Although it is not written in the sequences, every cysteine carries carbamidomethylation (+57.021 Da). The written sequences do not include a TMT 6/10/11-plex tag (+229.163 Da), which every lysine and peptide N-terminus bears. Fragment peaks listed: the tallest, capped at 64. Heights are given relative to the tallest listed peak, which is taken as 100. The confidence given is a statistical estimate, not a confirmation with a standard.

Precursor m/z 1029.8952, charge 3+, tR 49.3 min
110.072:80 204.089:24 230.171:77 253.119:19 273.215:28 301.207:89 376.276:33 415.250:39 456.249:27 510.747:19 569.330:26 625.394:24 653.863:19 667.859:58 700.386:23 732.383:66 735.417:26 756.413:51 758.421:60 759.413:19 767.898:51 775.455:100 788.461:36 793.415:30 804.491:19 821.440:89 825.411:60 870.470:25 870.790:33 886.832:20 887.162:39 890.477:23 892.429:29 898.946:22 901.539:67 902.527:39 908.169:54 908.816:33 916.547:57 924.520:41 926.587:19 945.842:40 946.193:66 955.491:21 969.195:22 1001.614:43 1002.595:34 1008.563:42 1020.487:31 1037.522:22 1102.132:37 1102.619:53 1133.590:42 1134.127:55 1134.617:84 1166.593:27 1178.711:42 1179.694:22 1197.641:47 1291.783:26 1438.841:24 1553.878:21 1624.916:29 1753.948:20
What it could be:
- APM[Oxidation]VNPTLGAHEADFLKPSGTLISF | favoured, 80%
- AP[Oxidation]MVNPTLGAHEADFLKPSGTLISF | outside chance, 10%
Same sequence; the site is what is uncertain.
Taxon: Rattus norvegicus | Observed mass: 3086.664 Da
Peak assignments for the first candidate: 110.072 [imm H], 230.171 [cleaved tag], 253.119 [y2], 273.215 [a1], 301.207 [b1], 569.330 [int. PSGTLI], 667.859 [b11++], 732.383 [b12++], 767.898 [b13++], 821.440 [y8], 825.411 [b14++], 898.946 [b15++], 955.491 [b16++], 1008.563 [precursor-CH4SO+++], 1134.127 [b17++], 1178.711 [y9], 1197.641 [b10], 1291.783 [y10], 1438.841 [y11], 1553.878 [y12], 1624.916 [y13], 1753.948 [y14]

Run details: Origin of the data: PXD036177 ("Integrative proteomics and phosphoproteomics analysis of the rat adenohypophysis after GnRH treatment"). The origin of the sample is Rattus norvegicus. Adenohypophysis lysed in 8 M urea, reduced, alkylated, trypsin digested, TMT labelled, high-pH reverse-phase fractionated, IMAC phosphopeptide enrichment; EASY-nLC 1200 nanoLC coupled to Q Exactive HF-X, DDA, MaxQuant. Conditions of this sample: material: adenohypophysis; multiplexed conditions: negative control and GnRH (gonadorelin) treated. Protein cleavage by trypsin. How were the ions fragmented? By HCD.